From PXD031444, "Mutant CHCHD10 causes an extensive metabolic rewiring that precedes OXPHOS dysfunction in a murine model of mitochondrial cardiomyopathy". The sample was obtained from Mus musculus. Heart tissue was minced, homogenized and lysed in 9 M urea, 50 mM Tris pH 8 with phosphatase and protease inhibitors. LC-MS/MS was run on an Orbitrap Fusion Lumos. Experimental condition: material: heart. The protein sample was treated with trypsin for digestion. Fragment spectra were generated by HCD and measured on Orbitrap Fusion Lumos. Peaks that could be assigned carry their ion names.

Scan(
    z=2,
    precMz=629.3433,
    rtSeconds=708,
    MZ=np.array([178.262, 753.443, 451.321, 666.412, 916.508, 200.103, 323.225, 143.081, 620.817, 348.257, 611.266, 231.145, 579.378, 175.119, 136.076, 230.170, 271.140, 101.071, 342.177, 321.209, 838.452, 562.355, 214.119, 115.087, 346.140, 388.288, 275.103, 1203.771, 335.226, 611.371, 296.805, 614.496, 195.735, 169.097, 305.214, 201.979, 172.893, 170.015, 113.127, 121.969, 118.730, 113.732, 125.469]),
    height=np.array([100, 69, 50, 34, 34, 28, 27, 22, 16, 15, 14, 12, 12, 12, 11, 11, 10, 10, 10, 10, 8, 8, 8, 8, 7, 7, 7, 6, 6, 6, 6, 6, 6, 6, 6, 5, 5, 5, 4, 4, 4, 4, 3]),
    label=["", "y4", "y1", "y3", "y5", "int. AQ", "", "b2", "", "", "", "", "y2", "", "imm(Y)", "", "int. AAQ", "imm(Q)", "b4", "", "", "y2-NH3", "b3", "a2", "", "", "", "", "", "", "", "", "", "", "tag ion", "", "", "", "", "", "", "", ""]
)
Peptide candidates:
#1 AAAQYSSQK[TMTpro] (confidence 99%)
Modifications: a TMTpro tag on K9 | Elemental formula: C48[13C]7H89N13[15N]2O18 | Mass error: +2.8 ppm | Share of listed intensity explained: 50% | Bonds covered: 7 of 8 | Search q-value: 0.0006 | Protein: Plakophilin-2 (Pkp2, Q9CQ73) | Protein positions: 126-134 | Precursor neutral mass: 1256.672 Da